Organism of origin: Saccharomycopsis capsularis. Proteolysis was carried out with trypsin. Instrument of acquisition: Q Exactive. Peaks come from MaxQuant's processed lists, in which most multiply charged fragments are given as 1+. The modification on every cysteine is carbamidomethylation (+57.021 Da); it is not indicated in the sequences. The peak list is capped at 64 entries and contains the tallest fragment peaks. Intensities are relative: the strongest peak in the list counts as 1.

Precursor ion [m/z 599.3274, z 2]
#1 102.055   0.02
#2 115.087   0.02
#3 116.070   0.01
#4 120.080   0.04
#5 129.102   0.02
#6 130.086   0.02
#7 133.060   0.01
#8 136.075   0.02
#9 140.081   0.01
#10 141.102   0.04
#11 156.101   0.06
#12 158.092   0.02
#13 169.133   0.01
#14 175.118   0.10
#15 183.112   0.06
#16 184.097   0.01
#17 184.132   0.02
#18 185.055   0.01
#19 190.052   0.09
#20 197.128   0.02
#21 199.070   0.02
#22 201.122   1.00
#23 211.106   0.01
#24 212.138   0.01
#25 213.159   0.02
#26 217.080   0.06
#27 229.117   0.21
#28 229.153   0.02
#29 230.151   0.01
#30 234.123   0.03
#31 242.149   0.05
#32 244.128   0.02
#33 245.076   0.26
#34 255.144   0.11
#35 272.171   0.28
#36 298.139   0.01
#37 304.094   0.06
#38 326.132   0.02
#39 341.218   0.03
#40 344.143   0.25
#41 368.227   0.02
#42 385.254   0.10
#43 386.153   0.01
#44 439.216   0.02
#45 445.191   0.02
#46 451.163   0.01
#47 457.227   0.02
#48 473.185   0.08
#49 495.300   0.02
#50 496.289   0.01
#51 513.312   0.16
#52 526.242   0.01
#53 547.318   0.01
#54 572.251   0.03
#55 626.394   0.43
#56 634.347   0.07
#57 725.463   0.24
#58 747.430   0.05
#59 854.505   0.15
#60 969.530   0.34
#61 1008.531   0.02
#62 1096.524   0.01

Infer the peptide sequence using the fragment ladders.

Precursor m/z 599.3274, charge 2+, neutral mass 1196.640 Da.

y series from the C-terminal end, starting value H2O + H+ (19.018):
y1 175.118: +156.100 = R
y2 272.171: +97.053 = P
y3 385.254: +113.083 = L/I
y4 513.312: +128.058 = Q
y5 626.394: +113.082 = L/I
y6 725.463: +99.069 = V
y7 854.505: +129.042 = E
y8 969.530: +115.025 = D
Spacing between the final y ion and MH+: 228.12 = a gap (could be D + L/I, or E + V, in either order)

b-ion ladder, read starting at the N-terminus, from a single proton (1.007):
b2 229.117: +228.110 = a gap (could be D + L/I, or E + V, or M + P, in either order)
b3 344.143: +115.026 = D
b4 473.185: +129.042 = E
b5 572.251: +99.066 = V

Together the steps give {228.110}DEVLQLPR, with each open stretch written as its mass. Each L may be isoleucine.

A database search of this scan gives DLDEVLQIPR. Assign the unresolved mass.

The gap of 228.110 is DL, calculated 228.111.
Whole peptide: calculated 1196.640 Da, measured 1196.640.

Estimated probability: 0.99
Assigned peaks: {"102.055": "imm. E", "158.092": "y1-NH3", "175.118": "y1", "201.122": "a2", "211.106": "b2-H2O", "213.159": "int VL", "217.080": "int DE-CO", "229.117": "b2", "242.149": "int LQ", "245.076": "int DE", "255.144": "y2-NH3", "272.171": "y2", "326.132": "b3-H2O", "341.218": "int VLQ", "344.143": "b3", "368.227": "y3-NH3", "385.254": "y3", "445.191": "a4", "457.227": "int LDEV", "473.185": "b4", "495.300": "y4-H2O", "496.289": "y4-NH3", "513.312": "y4", "572.251": "b5", "626.394": "y5", "725.463": "y6", "854.505": "y7", "969.530": "y8"}